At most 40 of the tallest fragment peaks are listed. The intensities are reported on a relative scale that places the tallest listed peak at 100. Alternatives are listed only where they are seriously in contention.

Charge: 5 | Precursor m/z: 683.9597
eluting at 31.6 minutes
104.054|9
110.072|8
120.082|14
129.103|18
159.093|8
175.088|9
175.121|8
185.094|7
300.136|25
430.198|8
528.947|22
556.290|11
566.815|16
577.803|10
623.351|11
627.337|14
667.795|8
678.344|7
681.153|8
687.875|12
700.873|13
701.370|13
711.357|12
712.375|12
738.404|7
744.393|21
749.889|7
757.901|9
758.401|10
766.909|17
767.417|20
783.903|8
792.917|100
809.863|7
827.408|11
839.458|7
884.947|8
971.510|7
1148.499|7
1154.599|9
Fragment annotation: {"175.121": "y1 +R", "711.357": "y6", "839.458": "y7 +K", "1154.599": "y10 +SDI", "577.803": "y10^2", "627.337": "y11^2 +V", "700.873": "y12^2 +F", "744.393": "y13^2 +S", "792.917": "y14^2 +P", "528.947": "y14^3", "566.815": "b10^2", "623.351": "b11^2 +L", "687.875": "b12^2 +E", "738.404": "b13^2 +T", "766.909": "b14^2 +G", "783.903": "y14-H2O^2", "884.947": "y15-H2O^2", "757.901": "b14-H2O^2", "758.401": "b14-NH3^2", "185.094": "int PS", "300.136": "int PW(ox)", "110.072": "imm. H", "120.082": "imm. F", "159.093": "imm. W", "701.370": "y12^2+i", "767.417": "b14^2+i"}
Peptide call: AKHQTPLLDQLETGPW(ox)PSFVSDIKQEAAHR - very weak or AKHQTPLLDQLETGP(ox)WPSFVSDIKQEAAHR - very weak
Too few site-determining ions to place the modification firmly.

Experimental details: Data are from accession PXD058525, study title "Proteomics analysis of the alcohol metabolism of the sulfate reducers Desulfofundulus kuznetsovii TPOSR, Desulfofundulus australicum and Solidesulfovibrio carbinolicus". The digestion used trypsin. Which instrument and fragmentation? Orbitrap Exploris 480 and HCD.